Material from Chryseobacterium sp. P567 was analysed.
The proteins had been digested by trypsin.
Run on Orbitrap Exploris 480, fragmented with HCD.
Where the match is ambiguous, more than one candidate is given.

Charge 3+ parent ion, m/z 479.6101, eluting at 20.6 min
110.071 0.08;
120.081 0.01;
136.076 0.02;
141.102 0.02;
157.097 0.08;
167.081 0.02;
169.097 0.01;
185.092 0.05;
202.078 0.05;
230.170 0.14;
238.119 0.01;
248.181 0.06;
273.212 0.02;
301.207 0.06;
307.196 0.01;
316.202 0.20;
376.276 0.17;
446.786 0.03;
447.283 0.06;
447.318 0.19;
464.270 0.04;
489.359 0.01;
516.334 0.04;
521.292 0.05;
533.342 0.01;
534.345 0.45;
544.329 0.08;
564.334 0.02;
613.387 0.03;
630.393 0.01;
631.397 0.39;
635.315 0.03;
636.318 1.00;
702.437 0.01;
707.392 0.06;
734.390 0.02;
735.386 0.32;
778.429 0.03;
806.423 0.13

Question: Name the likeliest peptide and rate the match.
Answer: [+229.1629]-AYGDVAPSAK[+229.1629]
Confidence in the match: 99%

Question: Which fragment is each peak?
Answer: 136.076 -> Imm-Y, 141.102 -> int AP-CO, 157.097 -> int PS-CO, 167.081 -> int PS-H2O, 169.097 -> int AP, 185.092 -> int PS, 230.170 -> tag ion, 273.212 -> a1, 301.207 -> b1, 307.196 -> y4-H2O^2, 316.202 -> y4^2, 376.276 -> y1, 464.270 -> b2, 516.334 -> y3-H2O, 521.292 -> b3, 534.345 -> y3, 613.387 -> y4-H2O, 631.397 -> y4, 636.318 -> b4, 702.437 -> y5, 707.392 -> a5, 735.386 -> b5, 778.429 -> a6, 806.423 -> b6

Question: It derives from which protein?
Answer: Adenylosuccinate lyase (EU348_03110, A0A411DIM8, Chryseobacterium indologenes), residues 85 to 94.

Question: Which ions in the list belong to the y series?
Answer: y1, y3, y4 and y5.

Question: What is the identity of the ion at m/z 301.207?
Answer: The ion at m/z 301.207 is b1, corresponding to the first residue (A), charge 1+.